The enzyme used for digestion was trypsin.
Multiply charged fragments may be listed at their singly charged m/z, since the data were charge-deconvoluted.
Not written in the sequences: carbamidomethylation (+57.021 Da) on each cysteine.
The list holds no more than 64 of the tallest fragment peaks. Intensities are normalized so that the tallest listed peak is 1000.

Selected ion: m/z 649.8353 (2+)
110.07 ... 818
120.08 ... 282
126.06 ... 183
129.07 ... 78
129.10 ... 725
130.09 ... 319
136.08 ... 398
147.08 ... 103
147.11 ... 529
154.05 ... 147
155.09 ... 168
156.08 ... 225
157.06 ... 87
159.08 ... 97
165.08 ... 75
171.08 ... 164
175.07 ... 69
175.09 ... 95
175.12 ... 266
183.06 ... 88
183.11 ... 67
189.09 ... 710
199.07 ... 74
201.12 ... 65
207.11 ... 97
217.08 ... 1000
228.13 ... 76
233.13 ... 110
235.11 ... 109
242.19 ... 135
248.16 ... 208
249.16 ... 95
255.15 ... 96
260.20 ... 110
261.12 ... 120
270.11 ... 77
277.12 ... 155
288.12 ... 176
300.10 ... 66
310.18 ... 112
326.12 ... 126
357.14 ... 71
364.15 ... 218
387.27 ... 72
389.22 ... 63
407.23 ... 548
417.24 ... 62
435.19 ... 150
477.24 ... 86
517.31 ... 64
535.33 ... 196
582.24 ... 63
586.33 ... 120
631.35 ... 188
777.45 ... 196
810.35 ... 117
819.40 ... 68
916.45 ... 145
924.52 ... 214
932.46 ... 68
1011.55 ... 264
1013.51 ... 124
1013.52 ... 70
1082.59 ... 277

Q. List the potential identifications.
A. SEASFEIKPYK
Estimated confidence: 0.99

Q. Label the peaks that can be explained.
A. y1 at 147.11, y2 at 310.18, y3 at 407.23, y4 at 535.33, y6 at 777.45, y7 at 924.52, y8 at 1011.55, y9 at 1082.59, b2 at 217.08, b3 at 288.12, y1-H2O at 129.10, y1-NH3 at 130.09, y3-H2O at 389.22, y4-H2O at 517.31, b2-H2O at 199.07, b3-H2O at 270.11, b4-H2O at 357.14, a2 at 189.09, int AS at 159.08, int SF-CO at 207.11, int PY-CO at 233.13, int SF at 235.11, int IK at 242.19, int PY at 261.12, int FE at 277.12, int SFE at 364.15, int EASF at 435.19, int SFEI at 477.24, imm(F) at 120.08, imm(Y) at 136.08

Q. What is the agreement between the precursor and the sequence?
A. Taking 649.8350 as the calculated m/z, the error equals +0.5 ppm.

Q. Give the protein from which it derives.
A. Pyruvate dehydrogenase E1 component subunit alpha (LOC118271154, A0A9R0D773, Spodoptera frugiperda), residues 36 to 46; the same sequence is also encoded elsewhere (other genes: 1).

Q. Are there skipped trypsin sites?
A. There are none.